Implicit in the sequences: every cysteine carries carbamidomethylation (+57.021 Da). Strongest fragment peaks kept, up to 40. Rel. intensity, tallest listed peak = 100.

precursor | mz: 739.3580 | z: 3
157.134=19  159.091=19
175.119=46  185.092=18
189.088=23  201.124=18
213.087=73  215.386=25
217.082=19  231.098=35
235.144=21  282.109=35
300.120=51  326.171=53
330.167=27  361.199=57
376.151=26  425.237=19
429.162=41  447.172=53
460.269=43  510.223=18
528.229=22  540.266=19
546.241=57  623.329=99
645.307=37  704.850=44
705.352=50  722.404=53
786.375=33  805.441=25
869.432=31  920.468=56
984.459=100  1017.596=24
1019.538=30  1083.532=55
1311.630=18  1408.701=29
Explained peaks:
imm. W: 159.091
y1: 175.119
PD-CO internal: 185.092
a2: 189.088
PD internal: 213.087
b2: 217.082
TE internal: 231.098
b3-H2O: 300.120
PDI internal: 326.171
TEV internal: 330.167
y2: 361.199
YPD internal: 376.151
PDIV internal: 425.237
b4-H2O: 429.162
b4: 447.172
y3: 460.269
b5-H2O: 528.229
PDIVD internal: 540.266
b5: 546.241
y4: 623.329
b6: 645.307
y11^2: 704.850
y11^2+i: 705.352
y5: 722.404
y12^2: 786.375
y6-CH4SO: 805.441
y6: 869.432
y7-CH4SO: 920.468
y7: 984.459
y8: 1083.532
y10: 1311.630
y11: 1408.701
Call: DTTEVVYPDIVDM(ox)VYVWR
Chance of being right: 99%
Mods: oxidation on M13 | Chemical formula: C101H150N22O32S | Intensity explained: 88% | Cleavages seen: 14 of 17 | Precursor neutral mass: 2215.052 Da

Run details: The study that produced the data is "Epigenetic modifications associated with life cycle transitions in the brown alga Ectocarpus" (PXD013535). Sample origin: Ectocarpus siliculosus. Sample conditions: strain: Ec32; material: histones from isolated nuclei; extract: acid-extracted histones, SDS-PAGE gel band, protease digest. The peptides result from digestion with trypsin. Peptides were fragmented with HCD and the spectra were recorded on Q Exactive HF-X.